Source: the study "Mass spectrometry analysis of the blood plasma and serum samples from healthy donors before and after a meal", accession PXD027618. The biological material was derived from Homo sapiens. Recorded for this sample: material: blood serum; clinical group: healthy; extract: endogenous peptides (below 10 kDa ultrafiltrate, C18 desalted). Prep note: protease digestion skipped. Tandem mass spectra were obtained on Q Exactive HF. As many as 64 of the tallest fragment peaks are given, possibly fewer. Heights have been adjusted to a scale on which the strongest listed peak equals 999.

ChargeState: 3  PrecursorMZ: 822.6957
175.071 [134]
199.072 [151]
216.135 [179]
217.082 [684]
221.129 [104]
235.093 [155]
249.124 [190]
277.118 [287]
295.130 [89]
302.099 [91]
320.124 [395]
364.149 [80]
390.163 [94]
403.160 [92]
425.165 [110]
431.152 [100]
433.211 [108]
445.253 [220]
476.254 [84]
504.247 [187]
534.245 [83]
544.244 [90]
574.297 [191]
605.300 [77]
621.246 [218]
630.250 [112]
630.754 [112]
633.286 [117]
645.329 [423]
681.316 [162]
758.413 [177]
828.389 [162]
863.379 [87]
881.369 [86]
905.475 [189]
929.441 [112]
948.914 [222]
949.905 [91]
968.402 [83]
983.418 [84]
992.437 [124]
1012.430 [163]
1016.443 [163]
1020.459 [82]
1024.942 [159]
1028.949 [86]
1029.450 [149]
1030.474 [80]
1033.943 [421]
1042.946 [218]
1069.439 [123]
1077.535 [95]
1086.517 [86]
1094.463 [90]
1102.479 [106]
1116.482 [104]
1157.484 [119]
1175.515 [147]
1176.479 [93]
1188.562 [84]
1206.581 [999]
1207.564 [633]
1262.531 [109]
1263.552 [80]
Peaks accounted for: y2 +ES = 235.093; y9 = 1012.430; y10 +Y = 1175.515; y11 +S = 1262.531; b2 +SS = 175.071; b4 +YS = 425.165; b6 +KQ = 681.316; b7 +F = 828.389; b8 +T = 929.441; b17²⁺ = 948.914; b18²⁺ +S = 992.437; b19²⁺ +T = 1042.946; b20²⁺ +F = 1116.482; y2-H2O = 217.082; y3-H2O = 364.149; y8-NH3 = 881.369; y10-H2O = 1157.484; b3-H2O = 320.124; b18-H2O²⁺ = 983.418; b19-H2O²⁺ = 1033.943
Match: SSYSKQFTSSTSYNRGDSTFES (confidence 0.99)
Precursor error: +1.4 ppm
Explained intensity: 35%
Species: Homo sapiens
Measured neutral mass: 2465.065 Da
Order taken from the database: Y3-S4, K5-Q6, S9-T11, N14-D17, E21-S22